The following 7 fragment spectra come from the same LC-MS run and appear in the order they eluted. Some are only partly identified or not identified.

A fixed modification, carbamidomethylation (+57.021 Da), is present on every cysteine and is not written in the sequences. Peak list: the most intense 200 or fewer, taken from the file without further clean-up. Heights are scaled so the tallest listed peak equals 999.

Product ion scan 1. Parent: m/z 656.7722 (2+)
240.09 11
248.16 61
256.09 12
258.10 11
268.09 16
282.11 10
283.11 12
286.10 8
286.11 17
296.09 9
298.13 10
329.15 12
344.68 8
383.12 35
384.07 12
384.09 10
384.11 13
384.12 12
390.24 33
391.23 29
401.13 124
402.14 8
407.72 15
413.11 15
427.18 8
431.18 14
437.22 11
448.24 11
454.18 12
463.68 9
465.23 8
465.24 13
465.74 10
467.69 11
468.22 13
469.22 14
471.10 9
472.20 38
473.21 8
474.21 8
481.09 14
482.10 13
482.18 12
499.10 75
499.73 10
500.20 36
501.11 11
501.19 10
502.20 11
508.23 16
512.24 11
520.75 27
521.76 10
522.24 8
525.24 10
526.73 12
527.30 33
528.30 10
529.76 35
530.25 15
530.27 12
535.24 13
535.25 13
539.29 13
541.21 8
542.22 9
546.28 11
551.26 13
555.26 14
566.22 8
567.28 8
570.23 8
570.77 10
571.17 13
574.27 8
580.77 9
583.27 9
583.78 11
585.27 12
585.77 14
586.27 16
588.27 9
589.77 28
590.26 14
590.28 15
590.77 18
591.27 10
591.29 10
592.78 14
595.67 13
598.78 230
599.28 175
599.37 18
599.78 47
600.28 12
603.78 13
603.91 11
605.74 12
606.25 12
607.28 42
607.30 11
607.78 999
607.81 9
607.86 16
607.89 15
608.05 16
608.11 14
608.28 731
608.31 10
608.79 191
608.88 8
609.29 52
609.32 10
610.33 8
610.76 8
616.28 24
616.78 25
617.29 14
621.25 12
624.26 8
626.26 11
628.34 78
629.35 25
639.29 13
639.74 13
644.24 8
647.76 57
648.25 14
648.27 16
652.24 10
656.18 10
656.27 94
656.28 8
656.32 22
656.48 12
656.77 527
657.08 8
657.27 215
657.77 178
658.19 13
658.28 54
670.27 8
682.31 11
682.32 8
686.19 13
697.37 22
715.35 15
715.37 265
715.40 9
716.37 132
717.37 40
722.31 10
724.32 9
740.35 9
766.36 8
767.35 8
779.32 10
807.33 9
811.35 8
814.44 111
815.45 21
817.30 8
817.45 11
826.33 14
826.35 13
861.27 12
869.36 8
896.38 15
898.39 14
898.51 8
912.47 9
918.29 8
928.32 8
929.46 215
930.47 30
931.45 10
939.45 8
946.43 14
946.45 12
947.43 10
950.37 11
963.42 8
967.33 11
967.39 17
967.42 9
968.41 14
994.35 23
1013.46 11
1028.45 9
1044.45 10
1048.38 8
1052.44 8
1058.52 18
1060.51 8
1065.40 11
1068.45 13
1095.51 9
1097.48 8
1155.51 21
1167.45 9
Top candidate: S[+79.9663]SEDVSTHAATK
Confidence: 60%
Alternative assignments: SS[+79.9663]EDVSTHAATK (confidence 35%)
Species: Homo sapiens
Ion assignments, taking the likeliest candidate:
248.16,y2
390.24,y4
527.30,y5
628.34,y6
715.37,y7
814.44,y8
407.72,y8 2+
929.46,y9
465.24,y9 2+
1058.52,y10
529.76,y10 2+
384.09,b3
499.10,b4
994.35,b9
1065.40,b10
610.33,y6-H2O
697.37,y7-H2O
520.75,y10-H2O 2+
286.11,b3-H3PO4
401.13,b4-H3PO4
481.09,b4-H2O
500.20,b5-H3PO4
896.38,b9-H3PO4
967.42,b10-H3PO4
1068.45,b11-H3PO4
607.78,p-H3PO4 2+
647.76,p-H2O 2+
648.25,p-NH3 2+
656.77,p 2+
431.18,int. SEDV
465.74,y9 2+ M+1
528.30,y5 M+1
530.25,y10 2+ M+1
648.27,p-H2O 2+ M+1
657.27,p 2+ M+1
657.77,p 2+ M+2
658.28,p 2+ M+3
716.37,y7 M+1
717.37,y7 M+2
815.45,y8 M+1
930.47,y9 M+1

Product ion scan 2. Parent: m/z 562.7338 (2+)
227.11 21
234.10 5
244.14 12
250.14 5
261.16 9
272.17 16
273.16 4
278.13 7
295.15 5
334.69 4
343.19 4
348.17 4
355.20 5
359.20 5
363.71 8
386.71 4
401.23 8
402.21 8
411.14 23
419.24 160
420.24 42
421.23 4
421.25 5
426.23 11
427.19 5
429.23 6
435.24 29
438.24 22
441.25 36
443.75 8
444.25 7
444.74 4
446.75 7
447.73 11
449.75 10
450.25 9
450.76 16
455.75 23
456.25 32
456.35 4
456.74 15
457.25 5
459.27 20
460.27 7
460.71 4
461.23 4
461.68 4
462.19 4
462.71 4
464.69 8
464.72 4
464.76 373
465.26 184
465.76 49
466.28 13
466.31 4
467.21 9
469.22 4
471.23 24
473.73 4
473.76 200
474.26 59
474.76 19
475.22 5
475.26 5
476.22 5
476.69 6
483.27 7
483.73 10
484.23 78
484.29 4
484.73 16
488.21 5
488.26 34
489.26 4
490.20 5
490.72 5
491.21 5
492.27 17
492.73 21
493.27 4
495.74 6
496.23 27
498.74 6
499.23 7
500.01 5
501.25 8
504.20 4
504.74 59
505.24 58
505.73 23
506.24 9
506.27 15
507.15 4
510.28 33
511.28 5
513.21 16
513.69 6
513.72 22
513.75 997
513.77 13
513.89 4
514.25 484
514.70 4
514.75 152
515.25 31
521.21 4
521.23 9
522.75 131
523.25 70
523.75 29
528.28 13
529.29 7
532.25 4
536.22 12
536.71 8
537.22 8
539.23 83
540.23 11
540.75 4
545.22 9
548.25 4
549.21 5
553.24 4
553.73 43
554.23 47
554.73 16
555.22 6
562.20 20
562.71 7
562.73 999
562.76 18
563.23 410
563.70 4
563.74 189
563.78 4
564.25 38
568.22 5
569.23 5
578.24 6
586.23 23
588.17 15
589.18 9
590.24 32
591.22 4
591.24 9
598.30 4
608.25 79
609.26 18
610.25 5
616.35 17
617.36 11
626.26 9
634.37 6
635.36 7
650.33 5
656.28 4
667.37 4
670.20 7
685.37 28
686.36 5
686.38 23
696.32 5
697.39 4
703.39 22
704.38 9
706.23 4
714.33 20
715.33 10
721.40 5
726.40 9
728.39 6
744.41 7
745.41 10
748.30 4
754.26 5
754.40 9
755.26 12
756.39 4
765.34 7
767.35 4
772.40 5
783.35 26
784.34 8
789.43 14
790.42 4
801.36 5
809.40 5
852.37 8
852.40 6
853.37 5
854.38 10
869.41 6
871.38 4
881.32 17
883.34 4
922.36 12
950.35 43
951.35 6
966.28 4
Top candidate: SRS[+79.9663]KS[+79.9663]PFR
Confidence: 98%
Species: Homo sapiens
Residues whose order the peaks leave open: S1-R2, P6-F7
Ion assignments:
419.24,y3
586.23,y4
714.33,y5
881.32,y6
244.14,b2
411.14,b3
539.23,b4
706.23,b5
950.35,b7
401.23,y3-H2O
402.21,y3-NH3
488.26,y4-H3PO4
568.22,y4-H2O
616.35,y5-H3PO4
696.32,y5-H2O
783.35,y6-H3PO4
227.11,b2-NH3
441.25,b4-H3PO4
521.23,b4-H2O
608.25,b5-H3PO4
852.37,b7-H3PO4
922.36,a7
513.75,p-H3PO4 2+
553.73,p-H2O 2+
554.23,p-NH3 2+
562.73,p 2+
420.24,y3 M+1
421.25,y3 M+2
514.25,p-H3PO4 2+ M+1
514.75,p-H3PO4 2+ M+2
515.25,p-H3PO4 2+ M+3
540.23,b4 M+1
554.73,p-NH3 2+ M+1
563.23,p 2+ M+1
563.74,p 2+ M+2
609.26,b5-H3PO4 M+1
715.33,y5 M+1
951.35,b7 M+1

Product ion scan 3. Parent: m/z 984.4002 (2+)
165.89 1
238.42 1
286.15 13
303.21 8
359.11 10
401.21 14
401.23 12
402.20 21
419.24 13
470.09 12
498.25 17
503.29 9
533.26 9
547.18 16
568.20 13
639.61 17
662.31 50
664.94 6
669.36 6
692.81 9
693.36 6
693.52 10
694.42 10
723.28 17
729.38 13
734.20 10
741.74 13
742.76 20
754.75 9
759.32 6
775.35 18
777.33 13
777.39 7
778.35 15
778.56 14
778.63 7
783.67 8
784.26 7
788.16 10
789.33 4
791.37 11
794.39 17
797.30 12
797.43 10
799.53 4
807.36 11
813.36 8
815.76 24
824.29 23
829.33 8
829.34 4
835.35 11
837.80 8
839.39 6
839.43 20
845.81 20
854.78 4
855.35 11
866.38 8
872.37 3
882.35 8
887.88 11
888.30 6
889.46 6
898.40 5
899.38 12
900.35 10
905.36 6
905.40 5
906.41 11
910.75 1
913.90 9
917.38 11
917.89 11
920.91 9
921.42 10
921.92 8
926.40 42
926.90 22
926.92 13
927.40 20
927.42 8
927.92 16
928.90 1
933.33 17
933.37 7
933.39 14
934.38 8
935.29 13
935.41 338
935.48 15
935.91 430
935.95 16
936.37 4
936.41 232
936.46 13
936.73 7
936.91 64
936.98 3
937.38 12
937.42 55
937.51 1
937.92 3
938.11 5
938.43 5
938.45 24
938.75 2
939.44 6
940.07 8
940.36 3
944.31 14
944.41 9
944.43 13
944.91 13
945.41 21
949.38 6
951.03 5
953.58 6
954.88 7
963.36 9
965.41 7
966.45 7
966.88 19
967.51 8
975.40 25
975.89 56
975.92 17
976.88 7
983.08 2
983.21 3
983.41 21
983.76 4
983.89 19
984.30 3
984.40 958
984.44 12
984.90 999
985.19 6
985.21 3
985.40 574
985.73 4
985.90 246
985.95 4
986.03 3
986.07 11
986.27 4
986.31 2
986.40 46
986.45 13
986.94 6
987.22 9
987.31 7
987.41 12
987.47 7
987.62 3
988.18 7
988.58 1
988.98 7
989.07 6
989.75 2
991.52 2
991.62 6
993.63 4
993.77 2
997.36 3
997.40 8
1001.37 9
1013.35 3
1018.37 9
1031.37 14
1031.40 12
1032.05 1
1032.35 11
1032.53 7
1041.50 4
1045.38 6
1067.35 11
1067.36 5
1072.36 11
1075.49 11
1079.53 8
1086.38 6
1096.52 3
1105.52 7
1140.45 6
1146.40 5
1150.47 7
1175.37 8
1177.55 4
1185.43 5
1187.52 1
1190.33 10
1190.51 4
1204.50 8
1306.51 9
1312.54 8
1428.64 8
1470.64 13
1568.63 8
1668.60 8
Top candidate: RENPPVEDS[+79.9663]SDEDDKR
Confidence: 55%
Alternative assignments: RENPPVEDSS[+79.9663]DEDDKR (confidence 30%)
Species: Homo sapiens
Ion assignments, taking the likeliest candidate:
303.21,y2
662.31,y5
777.33,y6
1031.37,y8
1146.40,y9
1568.63,y13
286.15,b2
693.36,b6
1306.51,b11
401.21,y3-NH3
759.32,y6-H2O
933.39,y8-H3PO4
1013.35,y8-H2O
1470.64,y13-H3PO4
824.29,b14-H2O 2+
935.41,p-H3PO4 2+
975.40,p-H2O 2+
975.89,p-NH3 2+
984.40,p 2+
934.38,y8-H3PO4 M+1
935.91,p-H3PO4 2+ M+1
936.41,p-H3PO4 2+ M+2
936.91,p-H3PO4 2+ M+3
984.90,p 2+ M+1
985.40,p 2+ M+2
985.90,p 2+ M+3

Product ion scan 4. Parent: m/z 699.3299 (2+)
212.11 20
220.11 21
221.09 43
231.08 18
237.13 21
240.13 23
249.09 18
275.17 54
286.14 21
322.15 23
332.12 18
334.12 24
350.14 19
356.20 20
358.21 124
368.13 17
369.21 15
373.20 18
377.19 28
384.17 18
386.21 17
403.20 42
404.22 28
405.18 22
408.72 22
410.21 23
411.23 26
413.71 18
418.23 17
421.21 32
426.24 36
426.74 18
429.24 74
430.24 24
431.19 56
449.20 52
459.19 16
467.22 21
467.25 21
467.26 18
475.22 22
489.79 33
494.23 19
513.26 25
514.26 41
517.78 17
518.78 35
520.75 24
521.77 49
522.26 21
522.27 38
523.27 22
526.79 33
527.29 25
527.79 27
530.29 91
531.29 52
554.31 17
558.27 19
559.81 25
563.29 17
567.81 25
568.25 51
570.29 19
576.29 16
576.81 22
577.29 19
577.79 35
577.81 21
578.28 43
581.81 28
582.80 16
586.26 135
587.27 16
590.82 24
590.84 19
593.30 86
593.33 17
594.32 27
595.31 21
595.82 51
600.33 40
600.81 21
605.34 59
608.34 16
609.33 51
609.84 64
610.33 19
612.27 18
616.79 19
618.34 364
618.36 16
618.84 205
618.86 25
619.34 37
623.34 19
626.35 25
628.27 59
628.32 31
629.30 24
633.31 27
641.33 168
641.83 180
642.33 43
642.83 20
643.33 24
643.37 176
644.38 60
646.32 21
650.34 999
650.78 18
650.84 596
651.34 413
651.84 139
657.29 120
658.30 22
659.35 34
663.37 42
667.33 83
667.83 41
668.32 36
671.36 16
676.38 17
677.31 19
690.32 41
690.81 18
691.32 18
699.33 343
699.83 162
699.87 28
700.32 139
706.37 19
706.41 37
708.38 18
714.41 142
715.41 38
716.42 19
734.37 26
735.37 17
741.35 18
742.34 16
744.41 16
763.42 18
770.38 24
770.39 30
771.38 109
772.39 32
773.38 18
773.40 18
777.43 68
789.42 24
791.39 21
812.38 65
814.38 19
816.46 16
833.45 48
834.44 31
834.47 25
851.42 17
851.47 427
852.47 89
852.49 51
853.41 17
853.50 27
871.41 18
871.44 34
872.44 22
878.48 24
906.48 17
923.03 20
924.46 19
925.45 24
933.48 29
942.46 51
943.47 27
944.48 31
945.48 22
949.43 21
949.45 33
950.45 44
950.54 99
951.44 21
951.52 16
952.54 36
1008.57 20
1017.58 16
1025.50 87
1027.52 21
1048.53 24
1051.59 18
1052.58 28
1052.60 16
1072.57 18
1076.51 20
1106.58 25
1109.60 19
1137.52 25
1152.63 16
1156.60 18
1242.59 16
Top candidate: FLS[+79.9663]VTLVFPS[+79.9663]K
Confidence: 95%
Species: Homo sapiens
Residues whose order the peaks leave open: F1-L2, S3-V4, V7-K11
Ion assignments:
657.29,y5
770.39,y6
871.44,y7
1137.52,y9
628.27,b5
741.35,b6
377.19,y6-NH3 2+
853.41,y7-H2O
1152.63,y10-H3PO4
576.81,y10-H3PO4 2+
616.79,y10-H2O 2+
530.29,b5-H3PO4
643.37,b6-H3PO4
650.34,p-H3PO4 2+
690.32,p-H2O 2+
690.81,p-NH3 2+
644.38,b6-H3PO4 M+1
650.84,p-H3PO4 2+ M+1
651.34,p-H3PO4 2+ M+2
651.84,p-H3PO4 2+ M+3
658.30,y5 M+1
691.32,p-NH3 2+ M+1
872.44,y7 M+1

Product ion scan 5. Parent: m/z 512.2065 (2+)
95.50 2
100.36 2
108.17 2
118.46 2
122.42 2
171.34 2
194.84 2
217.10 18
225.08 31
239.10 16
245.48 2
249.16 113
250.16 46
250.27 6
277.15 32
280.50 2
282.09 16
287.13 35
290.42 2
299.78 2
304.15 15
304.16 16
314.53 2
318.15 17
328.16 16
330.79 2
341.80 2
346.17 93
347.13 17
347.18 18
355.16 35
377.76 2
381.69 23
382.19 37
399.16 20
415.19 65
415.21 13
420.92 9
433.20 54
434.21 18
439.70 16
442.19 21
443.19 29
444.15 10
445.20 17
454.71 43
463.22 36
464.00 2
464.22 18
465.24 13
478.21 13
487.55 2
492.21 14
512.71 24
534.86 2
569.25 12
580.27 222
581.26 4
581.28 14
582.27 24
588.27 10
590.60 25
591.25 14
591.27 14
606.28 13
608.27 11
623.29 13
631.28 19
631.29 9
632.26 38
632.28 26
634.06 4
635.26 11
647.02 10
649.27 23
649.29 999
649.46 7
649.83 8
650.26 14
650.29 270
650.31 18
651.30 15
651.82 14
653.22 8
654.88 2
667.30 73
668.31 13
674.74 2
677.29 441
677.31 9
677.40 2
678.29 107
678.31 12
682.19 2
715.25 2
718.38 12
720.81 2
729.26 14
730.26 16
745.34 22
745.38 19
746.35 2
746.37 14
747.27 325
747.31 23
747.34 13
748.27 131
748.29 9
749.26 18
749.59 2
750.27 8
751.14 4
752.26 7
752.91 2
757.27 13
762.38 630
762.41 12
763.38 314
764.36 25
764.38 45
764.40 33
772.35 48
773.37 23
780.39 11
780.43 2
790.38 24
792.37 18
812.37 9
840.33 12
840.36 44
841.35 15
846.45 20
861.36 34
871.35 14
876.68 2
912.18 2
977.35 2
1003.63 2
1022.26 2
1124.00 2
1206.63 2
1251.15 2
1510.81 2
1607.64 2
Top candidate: YIS[+79.9663]FEER
Confidence: 99%
Species: Homo sapiens
Residues whose order the peaks leave open: Y1-I2, E6-R7
Ion assignments:
304.16,y2
433.20,y3
580.27,y4
747.27,y5
277.15,b2
444.15,b3
287.13,y2-NH3
415.19,y3-H2O
649.29,y5-H3PO4
729.26,y5-H2O
762.38,y6-H3PO4
381.69,y6-H3PO4 2+
346.17,b3-H3PO4
249.16,a2
463.22,p-H3PO4 2+
250.16,a2 M+1
347.18,b3-H3PO4 M+1
434.21,y3 M+1
581.28,y4 M+1
748.27,y5 M+1
763.38,y6-H3PO4 M+1
764.38,y6-H3PO4 M+2

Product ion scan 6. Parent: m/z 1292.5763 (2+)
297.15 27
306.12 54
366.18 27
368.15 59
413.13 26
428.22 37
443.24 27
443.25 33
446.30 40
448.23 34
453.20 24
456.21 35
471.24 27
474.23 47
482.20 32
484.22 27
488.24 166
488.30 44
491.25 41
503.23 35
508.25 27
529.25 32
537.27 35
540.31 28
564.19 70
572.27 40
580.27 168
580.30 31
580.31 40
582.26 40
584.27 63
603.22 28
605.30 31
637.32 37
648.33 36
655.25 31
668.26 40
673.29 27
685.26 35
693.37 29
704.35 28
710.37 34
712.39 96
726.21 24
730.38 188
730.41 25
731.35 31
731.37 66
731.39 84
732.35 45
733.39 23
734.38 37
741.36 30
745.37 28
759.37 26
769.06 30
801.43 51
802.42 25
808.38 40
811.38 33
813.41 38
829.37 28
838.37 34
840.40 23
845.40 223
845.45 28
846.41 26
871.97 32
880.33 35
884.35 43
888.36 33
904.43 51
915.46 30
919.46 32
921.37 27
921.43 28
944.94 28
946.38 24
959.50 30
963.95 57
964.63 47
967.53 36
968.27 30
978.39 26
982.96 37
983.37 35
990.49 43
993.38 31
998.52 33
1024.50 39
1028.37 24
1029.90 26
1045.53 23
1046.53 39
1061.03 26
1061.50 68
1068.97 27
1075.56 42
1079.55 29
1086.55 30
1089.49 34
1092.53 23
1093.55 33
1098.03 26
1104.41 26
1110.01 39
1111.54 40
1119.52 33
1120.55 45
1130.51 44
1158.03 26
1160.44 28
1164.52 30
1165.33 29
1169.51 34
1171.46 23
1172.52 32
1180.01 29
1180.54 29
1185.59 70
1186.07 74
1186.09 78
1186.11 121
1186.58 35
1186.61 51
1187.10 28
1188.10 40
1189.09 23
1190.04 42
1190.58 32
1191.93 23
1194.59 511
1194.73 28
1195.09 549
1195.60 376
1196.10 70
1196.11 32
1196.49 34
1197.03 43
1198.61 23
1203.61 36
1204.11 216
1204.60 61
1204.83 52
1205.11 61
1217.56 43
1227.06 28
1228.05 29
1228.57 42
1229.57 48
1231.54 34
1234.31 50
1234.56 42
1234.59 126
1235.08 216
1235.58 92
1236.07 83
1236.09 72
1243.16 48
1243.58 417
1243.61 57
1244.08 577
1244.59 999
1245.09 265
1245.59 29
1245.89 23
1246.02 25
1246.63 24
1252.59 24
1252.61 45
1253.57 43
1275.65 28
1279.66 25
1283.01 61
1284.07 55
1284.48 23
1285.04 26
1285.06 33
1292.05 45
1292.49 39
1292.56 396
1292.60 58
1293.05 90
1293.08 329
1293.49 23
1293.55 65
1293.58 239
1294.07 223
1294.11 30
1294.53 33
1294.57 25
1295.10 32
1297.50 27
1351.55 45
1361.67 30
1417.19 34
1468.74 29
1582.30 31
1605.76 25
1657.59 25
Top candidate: HLDVDLDRQS[+79.9663]LSS[+79.9663]IDKNPSER
Confidence: 30%
Alternative assignments: HLDVDLDRQS[+79.9663]LS[+79.9663]SIDKNPSER (confidence 30%); HLDVDLDRQSLS[+79.9663]S[+79.9663]IDKNPSER (confidence 25%)
Species: Homo sapiens
Ion assignments, taking the likeliest candidate:
488.24,y4
730.38,y6
845.40,y7
366.18,b3
580.27,b5
808.38,b7
1092.53,b9
1361.67,b12-H3PO4
1243.58,p-H3PO4 2+
1292.56,p 2+
846.41,y7 M+1
1244.08,p-H3PO4 2+ M+1
1244.59,p-H3PO4 2+ M+2
1245.09,p-H3PO4 2+ M+3

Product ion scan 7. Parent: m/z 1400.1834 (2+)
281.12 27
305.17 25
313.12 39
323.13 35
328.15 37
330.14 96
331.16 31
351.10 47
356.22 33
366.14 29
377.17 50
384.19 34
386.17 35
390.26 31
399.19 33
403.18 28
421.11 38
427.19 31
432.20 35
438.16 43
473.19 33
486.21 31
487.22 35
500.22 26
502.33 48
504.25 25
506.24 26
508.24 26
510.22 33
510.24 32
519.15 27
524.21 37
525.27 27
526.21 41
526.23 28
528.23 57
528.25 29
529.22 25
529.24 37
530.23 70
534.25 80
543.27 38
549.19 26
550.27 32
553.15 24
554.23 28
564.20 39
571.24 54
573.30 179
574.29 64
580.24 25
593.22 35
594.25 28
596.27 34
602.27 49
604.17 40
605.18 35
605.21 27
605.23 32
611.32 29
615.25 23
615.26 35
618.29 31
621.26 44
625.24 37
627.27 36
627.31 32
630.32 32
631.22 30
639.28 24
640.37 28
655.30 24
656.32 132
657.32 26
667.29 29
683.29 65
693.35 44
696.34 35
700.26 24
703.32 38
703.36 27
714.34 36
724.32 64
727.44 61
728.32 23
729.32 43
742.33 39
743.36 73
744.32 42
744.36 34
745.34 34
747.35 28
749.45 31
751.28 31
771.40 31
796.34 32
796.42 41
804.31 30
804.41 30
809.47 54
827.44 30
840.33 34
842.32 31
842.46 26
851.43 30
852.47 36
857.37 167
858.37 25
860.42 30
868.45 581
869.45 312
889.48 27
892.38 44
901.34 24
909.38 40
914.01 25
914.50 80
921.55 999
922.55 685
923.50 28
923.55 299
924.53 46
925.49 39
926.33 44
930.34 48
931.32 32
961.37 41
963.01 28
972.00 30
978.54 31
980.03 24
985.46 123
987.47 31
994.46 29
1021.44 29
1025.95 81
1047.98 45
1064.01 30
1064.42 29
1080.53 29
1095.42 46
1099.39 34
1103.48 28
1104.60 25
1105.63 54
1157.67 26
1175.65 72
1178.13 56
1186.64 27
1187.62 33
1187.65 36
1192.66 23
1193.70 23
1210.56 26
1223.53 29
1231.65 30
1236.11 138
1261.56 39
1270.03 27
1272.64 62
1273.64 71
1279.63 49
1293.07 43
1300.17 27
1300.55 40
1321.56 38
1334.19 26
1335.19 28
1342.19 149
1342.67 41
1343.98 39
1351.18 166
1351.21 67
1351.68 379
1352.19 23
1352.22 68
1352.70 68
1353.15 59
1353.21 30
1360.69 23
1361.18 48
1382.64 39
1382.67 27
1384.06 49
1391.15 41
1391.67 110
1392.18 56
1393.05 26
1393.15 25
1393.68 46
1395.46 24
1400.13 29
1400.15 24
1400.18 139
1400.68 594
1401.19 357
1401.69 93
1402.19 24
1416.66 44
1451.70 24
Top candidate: NQSPTEAEKPASSSLPSS[+79.9663]PPPQLLTR
Confidence: 65%
Alternative assignments: NQSPTEAEKPASSSLPS[+79.9663]SPPPQLLTR (confidence 10%); NQSPTEAEKPASS[+79.9663]SLPSSPPPQLLTR (confidence 5%); NQSPTEAEKPASSS[+79.9663]LPSSPPPQLLTR (confidence 5%)
Species: Homo sapiens
Ion assignments, taking the likeliest candidate:
502.33,y4
727.44,y6
921.55,y8
1272.64,y11
972.00,y18 2+
330.14,b3
427.19,b4
728.32,b7
857.37,b8
985.46,b9
771.40,y14-H2O 2+
963.01,y18-H2O 2+
1186.64,y23-H3PO4 2+
313.12,b3-NH3
510.24,b5-H2O
639.28,b6-H2O
840.33,b8-NH3
1223.53,b12-NH3
655.30,b13-H2O 2+
1351.18,p-H3PO4 2+
1391.15,p-H2O 2+
1391.67,p-NH3 2+
1400.18,p 2+
328.15,int. PTE
528.23,int. PTEAE
656.32,int. PTEAEK
657.32,int. PTEAEK M+1
858.37,b8 M+1
922.55,y8 M+1
923.55,y8 M+2
1273.64,y11 M+1
1351.68,p-H3PO4 2+ M+1
1352.19,p-H3PO4 2+ M+2
1352.70,p-H3PO4 2+ M+3
1392.18,p-NH3 2+ M+1

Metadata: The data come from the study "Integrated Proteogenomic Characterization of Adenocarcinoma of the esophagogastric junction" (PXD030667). The sample was sourced from Homo sapiens. Protease used: trypsin. For these measurements the instrument was autoflex.